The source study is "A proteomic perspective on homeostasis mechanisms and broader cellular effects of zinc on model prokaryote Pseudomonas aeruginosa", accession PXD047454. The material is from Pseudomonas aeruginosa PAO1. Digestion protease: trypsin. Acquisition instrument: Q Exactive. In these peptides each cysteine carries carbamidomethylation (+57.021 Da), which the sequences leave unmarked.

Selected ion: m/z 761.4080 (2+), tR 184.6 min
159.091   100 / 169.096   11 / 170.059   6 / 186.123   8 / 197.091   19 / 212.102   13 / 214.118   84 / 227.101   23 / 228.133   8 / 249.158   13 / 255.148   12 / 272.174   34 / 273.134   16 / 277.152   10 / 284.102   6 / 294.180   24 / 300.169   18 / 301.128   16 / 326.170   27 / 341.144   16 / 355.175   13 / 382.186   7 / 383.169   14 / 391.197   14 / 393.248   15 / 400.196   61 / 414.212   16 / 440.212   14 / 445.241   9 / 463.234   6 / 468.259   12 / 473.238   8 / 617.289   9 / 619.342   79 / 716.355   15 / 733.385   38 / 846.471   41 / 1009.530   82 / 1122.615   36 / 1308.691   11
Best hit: VNWLYINPEVFK
Est. probability: 99%
Modifications: none
Formula: C75H108N16O18
Calculated monoisotopic mass: 1520.8028 Da
Intensity explained: 90%
Cleavages seen: 8 of 11
Measured neutral mass: 1520.801 Da
Order not shown by the fragments: V1-N2, P8-E9, F11-K12
Ions assigned:
mz,ion
294.180,y2
393.248,y3
619.342,y5
733.385,y6
846.471,y7
1009.530,y8
1122.615,y9
1308.691,y10
214.118,b2
400.196,b3
277.152,y2-NH3
716.355,y6-NH3
197.091,b2-NH3
382.186,b3-H2O
383.169,b3-NH3
186.123,a2
212.102,internal NP
227.101,internal PE
228.133,internal IN
272.174,internal WL-CO
273.134,internal NW-CO
300.169,internal WL
301.128,internal NW
326.170,internal PEV
341.144,internal NPE
391.197,internal YIN
414.212,internal NWL
440.212,internal NPEV
463.234,internal WLY
473.238,internal PEVF
159.091,imm. W